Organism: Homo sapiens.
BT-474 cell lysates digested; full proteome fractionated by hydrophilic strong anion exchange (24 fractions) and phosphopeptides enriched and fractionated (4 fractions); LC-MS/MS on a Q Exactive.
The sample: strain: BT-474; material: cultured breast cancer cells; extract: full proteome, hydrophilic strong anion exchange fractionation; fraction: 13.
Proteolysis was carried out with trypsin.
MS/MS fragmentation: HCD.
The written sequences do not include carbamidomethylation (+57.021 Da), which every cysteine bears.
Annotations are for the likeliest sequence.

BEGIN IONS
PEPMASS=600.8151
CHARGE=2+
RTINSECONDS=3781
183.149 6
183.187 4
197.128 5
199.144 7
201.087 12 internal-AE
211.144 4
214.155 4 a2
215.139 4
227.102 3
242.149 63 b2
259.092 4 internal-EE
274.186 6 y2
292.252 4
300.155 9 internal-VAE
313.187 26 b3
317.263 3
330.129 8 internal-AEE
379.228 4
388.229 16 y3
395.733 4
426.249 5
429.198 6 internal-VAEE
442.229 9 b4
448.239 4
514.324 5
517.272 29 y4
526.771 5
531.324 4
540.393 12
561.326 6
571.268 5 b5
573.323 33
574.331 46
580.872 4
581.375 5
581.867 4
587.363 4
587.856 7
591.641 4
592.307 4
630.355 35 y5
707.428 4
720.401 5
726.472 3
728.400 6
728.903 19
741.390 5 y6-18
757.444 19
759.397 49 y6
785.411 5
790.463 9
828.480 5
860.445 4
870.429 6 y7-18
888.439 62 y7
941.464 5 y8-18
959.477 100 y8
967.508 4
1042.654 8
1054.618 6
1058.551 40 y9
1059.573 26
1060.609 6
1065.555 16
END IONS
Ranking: {"[+43.0058]-VVAEELENVR": 0.99}
Elemental formula: C50H85N15O19
Theoretical neutral mass: 1199.6146 Da
Matched intensity: 59%
Cleavages seen: 8 of 9
Species: Homo sapiens
Measured neutral mass: 1199.616 Da
Stretches of unproven order: V9-R10